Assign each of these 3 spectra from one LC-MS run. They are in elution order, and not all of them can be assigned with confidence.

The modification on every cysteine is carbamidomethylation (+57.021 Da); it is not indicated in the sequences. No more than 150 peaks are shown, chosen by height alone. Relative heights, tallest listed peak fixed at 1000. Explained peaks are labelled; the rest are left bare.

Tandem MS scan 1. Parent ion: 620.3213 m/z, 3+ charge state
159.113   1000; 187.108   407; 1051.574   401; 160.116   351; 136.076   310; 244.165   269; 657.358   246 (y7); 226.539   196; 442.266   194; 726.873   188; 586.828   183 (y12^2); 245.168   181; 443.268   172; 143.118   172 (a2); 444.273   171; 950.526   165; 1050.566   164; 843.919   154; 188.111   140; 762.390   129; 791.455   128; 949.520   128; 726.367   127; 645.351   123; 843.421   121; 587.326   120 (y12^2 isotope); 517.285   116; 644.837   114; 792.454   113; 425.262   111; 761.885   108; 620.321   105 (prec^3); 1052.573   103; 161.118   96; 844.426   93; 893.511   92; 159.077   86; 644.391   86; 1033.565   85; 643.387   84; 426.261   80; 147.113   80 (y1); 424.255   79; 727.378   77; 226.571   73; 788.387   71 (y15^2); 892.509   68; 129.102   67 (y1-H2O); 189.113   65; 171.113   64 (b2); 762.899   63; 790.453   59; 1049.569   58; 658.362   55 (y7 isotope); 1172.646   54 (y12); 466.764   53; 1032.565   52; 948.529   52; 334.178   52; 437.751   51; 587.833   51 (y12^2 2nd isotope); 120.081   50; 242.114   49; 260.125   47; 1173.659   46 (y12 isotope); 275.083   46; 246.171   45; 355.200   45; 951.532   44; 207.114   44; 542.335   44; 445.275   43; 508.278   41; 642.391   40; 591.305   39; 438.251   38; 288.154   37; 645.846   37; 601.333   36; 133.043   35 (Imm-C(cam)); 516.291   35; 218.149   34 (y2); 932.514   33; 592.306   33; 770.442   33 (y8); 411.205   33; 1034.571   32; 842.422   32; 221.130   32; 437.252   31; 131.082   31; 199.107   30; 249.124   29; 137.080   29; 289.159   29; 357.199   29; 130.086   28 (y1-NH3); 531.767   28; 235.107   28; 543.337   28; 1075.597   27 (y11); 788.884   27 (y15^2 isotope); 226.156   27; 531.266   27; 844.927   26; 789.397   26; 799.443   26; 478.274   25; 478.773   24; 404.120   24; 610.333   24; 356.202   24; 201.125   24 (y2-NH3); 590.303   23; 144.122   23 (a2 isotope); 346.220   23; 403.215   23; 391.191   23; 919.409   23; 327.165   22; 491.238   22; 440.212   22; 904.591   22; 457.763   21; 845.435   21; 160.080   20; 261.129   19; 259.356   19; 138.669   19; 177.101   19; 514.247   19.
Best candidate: LGICNEPPAHIPGGDLAK, probability 90%
PTMs: only the fixed ones
Mass error: +0.7 ppm
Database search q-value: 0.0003
Observed mass: 1857.942 Da

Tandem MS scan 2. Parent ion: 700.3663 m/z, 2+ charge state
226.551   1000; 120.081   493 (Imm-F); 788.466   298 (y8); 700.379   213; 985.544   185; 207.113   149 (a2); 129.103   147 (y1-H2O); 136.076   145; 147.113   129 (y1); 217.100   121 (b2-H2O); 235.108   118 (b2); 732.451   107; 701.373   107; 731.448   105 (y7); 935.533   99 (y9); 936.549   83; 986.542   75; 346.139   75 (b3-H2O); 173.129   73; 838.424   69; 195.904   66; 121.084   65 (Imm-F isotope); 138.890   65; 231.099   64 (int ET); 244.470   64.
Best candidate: FSETFGPVAFAVK, probability 90%
PTMs: none
Mass error: -0.2 ppm
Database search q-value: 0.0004
Source protein: O-acetylhomoserine ami (FOMPIDRAFT_1130593, S8DSV9)
Observed mass: 1398.718 Da

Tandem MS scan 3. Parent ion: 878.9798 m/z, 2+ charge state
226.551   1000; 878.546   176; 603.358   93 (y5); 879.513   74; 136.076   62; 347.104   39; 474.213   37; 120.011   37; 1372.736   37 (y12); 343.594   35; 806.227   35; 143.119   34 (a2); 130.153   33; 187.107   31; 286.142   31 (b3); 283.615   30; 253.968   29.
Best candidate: GIDVSDVQLNLPVM(+15.99)LK, probability 60%
Observed mass: 1755.945 Da

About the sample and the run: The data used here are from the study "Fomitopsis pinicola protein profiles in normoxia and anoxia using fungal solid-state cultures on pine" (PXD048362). The sample was prepared from Fomitopsis pinicola. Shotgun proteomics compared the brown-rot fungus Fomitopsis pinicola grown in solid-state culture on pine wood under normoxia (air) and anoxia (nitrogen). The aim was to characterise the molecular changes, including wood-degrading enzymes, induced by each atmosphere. Proteins run briefly into SDS-PAGE, excised as a single band, trypsin digested; peptides analysed by LC-MS/MS on an Orbitrap (Q-Exactive HF / Exploris 480). The digesting enzyme was trypsin. These spectra were measured on Orbitrap Exploris 480.